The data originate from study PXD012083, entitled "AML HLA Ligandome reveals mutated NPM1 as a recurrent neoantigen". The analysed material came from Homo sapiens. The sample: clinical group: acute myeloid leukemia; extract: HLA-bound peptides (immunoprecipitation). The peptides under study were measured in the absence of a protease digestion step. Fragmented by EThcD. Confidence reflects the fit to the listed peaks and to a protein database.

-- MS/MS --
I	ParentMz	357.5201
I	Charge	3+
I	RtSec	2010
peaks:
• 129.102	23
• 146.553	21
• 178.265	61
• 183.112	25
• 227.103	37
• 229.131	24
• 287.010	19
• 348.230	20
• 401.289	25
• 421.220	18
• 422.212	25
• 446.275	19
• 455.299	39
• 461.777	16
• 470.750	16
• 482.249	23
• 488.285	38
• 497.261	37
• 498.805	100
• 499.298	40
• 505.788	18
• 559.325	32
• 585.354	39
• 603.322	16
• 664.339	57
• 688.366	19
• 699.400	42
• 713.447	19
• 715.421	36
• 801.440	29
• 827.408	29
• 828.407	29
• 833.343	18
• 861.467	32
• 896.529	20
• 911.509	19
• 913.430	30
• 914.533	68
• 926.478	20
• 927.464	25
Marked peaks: y(4) 421.220 | y(7)^2 +YMK 422.212 | z(6) 664.339 | z(7) +Y 827.408 | z(8) +V 926.478 | c(7) 861.467 | z(7)+H 828.407
Candidate peptides:
1) QVYMKPPAH: 90%
Mods: none
Formula: C49H75N13O12S
Theoretical neutral mass: 1069.5379 Da
Precursor error: +0.5 ppm
Bonds covered: 5 of 8
Source protein: Vigilin (HDLBP, Q00341)
Species: Homo sapiens
Order not shown by the fragments: M4-K5, A8-H9